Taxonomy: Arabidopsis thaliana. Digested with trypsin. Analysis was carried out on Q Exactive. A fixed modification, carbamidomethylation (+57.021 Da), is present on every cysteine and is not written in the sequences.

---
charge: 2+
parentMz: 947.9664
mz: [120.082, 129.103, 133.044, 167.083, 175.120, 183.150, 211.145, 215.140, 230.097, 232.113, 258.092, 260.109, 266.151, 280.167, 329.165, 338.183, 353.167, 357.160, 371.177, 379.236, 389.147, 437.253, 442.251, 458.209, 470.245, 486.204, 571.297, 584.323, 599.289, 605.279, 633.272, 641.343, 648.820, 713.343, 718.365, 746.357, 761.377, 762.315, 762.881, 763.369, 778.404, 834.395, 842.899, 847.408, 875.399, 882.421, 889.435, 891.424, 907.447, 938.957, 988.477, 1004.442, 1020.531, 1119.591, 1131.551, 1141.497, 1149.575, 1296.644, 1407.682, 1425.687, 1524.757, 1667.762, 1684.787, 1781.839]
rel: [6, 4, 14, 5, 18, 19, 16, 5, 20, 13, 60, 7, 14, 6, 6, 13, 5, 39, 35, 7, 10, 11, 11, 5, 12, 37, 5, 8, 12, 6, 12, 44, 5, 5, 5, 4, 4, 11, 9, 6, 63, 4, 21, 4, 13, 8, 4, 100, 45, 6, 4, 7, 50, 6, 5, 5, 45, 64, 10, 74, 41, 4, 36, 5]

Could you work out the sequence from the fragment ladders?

Precursor m/z 947.9664, charge 2+, neutral mass 1893.918 Da.

In the y series, reading runs from the C-terminus and begins at water plus a proton (19.018):
y1 175.120: +156.102 = R
y2 338.183: +163.063 = Y
y3 437.253: +99.070 = V
y4 584.323: +147.070 = F
y5 641.343: +57.020 = G
y6 778.404: +137.061 = H
y7 907.447: +129.043 = E
y8 1020.531: +113.084 = L/I
y9 1149.575: +129.044 = E
y10 1296.644: +147.069 = F
y11 1425.687: +129.043 = E
y12 1524.757: +99.070 = V
y13 1684.787: +160.030 = C(+57.02)
y14 1781.839: +97.052 = P
Delta mass, final y ion to intact peptide (MH+): 113.09 = L/I

b series, N-terminal residue first, counted from a proton (1.007):
b2 211.145: +210.138 = a gap consistent with L/I + P
b3 371.177: +160.032 = C(+57.02)
b4 470.245: +99.068 = V
b5 599.289: +129.044 = E
b6 746.357: +147.068 = F
b7 875.399: +129.042 = E
b8 988.477: +113.078 = L/I

Assigned peptide IPCVEFELEHGFVYR, theoretical mass 1893.908 Da. The steps do not tell L from I, so the letters chosen there are not shown by the ladders.

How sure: almost certain
Annotation: y1 175.12, y2 338.18, y3 437.25, y4 584.32, y5 641.34, y6 778.40, y7 907.45, y8 1020.53, y9 1149.58, y10 1296.64, y10^2+ 648.82, y11 1425.69, y11^2+ 713.34, y12 1524.76, y12^2+ 762.88, y13 1684.79, y13^2+ 842.90, y14 1781.84, y14^2+ 891.42, b2 211.15, b3 371.18, b4 470.25, b5 599.29, b6 746.36, b7 875.40, b8 988.48, y6-17 761.38, y7-18 889.44, y11-18 1407.68, y13-17 1667.76, y14-18^2+ 882.42, b3-18 353.17, a2 183.15, a4 442.25, a5 571.30, a6 718.37, a7 847.41, parent-18^2+ 938.96, int. PC-28 230.10, int. CV-28 232.11, int. PC 258.09, int. CV 260.11, int. PCV 357.16, int. PCVE 486.20, int. PCVEF 633.27, int. PCVEFE 762.32, immonium F 120.08, immonium C(cam) 133.04